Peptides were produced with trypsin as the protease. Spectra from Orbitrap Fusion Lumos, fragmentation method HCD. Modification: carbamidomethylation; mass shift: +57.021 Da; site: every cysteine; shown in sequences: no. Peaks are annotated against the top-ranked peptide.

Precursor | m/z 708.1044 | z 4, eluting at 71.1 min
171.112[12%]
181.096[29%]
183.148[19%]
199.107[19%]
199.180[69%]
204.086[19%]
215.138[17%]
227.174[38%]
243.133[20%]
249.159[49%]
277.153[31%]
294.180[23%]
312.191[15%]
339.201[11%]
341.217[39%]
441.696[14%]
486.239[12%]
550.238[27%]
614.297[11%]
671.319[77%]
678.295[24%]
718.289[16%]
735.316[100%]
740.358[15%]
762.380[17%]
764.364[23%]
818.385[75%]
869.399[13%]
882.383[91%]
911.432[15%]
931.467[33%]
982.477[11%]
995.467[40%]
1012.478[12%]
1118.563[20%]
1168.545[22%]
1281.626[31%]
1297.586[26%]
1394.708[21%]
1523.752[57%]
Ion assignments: {"internal PT-CO": 171.112, "internal PT-H2O": 181.096, "internal PT": 199.107, "a2": 199.180, "internal TI": 215.138, "b2": 227.174, "internal LE": 243.133, "internal YL-CO": 249.159, "internal YL": 277.153, "internal PTI-H2O": 294.180, "internal PTI": 312.191, "y7++": 441.696, "y4-CH4SO": 486.239, "y4": 550.238, "y5-CH4SO": 614.297, "y6-CH4SO": 671.319, "y5": 678.295, "y6-NH3": 718.289, "y6": 735.316, "b13++": 762.380, "y7-CH4SO": 818.385, "y7": 882.383, "y8-CH4SO": 931.467, "y8": 995.467, "b10": 1118.563, "b11": 1281.626, "b12": 1394.708, "b13": 1523.752}
Leading candidate: LLEGELKDGYYLEPTILFGQNNM(ox)R
Confidence in the match: probable
Precursor mass error: -6.0 ppm | Explained intensity: 81% | Bond coverage: 10 of 23 | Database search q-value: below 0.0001